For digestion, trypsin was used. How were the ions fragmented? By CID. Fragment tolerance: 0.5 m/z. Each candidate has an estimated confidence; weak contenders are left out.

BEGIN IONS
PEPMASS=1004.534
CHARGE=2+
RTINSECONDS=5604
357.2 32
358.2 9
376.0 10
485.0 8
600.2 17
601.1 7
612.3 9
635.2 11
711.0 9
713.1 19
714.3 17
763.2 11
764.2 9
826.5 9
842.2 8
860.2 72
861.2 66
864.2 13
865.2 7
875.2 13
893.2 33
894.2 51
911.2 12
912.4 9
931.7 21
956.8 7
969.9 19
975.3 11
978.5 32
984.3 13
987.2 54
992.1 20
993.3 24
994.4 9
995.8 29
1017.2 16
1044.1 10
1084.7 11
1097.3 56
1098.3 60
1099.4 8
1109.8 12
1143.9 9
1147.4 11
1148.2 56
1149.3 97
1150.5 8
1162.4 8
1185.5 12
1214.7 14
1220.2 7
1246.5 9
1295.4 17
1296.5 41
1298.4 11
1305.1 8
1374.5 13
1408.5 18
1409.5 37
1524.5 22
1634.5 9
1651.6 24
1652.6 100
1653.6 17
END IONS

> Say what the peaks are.
y3 at 357.2 | y4 at 485.0 | y5 at 600.2 | y6 at 713.1 | y7 at 860.2 | b3 at 635.2 | b4 at 763.2 | b5 at 864.2 | b6 at 992.1 | b8 at 1148.2 | b9 at 1295.4 | b10 at 1408.5 | b12 at 1651.6 | y7-18 at 842.2 | b6-17 at 975.3 | b12-17 at 1634.5 | y3+i at 358.2 | y5+i at 601.1 | b5+i at 865.2

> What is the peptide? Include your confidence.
{"[TMT6plex]-EIYQTQGVFLDQPLQ": 0.99}

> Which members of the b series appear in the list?
b3, b4, b5, b6, b8, b9, b10 and b12.

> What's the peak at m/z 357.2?
The ion observed at m/z 357.2 is y3. It represents the last 3 residues (PLQ), charge 1+.

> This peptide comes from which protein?
Triacylglycerol hydrolase DDHD2 (Ddhd2, Q80Y98), residues 685 to 699.

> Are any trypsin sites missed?
The peptide contains none.